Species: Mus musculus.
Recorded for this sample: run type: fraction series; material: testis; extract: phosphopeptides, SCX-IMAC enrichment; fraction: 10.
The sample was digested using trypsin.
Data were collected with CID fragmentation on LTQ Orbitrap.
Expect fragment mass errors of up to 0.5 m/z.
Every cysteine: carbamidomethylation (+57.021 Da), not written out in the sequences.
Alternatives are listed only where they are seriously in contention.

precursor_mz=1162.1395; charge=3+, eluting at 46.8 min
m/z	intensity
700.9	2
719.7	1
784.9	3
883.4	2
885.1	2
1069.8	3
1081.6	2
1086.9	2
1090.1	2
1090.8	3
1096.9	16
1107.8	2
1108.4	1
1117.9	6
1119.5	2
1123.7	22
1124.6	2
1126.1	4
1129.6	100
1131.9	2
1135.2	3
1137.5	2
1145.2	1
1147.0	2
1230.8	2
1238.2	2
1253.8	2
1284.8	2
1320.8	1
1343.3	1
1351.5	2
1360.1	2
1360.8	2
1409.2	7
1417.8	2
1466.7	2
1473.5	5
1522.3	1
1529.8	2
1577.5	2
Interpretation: M(ox)YLEDDELS(ph)NS(ph)NEAEVEEAEEREHLLSK
Confidence in the match: medium
Close rivals: M(ox)YLEDDELS(ph)NSNEAEVEEAEEREHLLS(ph)K - very low
Protein: Synaptonemal complex protein 2 (Sycp2, Q9CUU3)
Neutral mass: 3483.397 Da
Assigned peaks (top candidate): 1129.6 -> precursor-H3PO4+++, 1123.7 -> y9-NH3+ or b19-H3PO4++, 1409.2 -> y23++, 1473.5 -> b11+, 784.9 -> y13++, 1137.5 -> b18++, 1417.8 -> y24-H3PO4++, 1360.1 -> y23-H3PO4++, 1577.5 -> b26-H3PO4++, 1090.1 -> y18++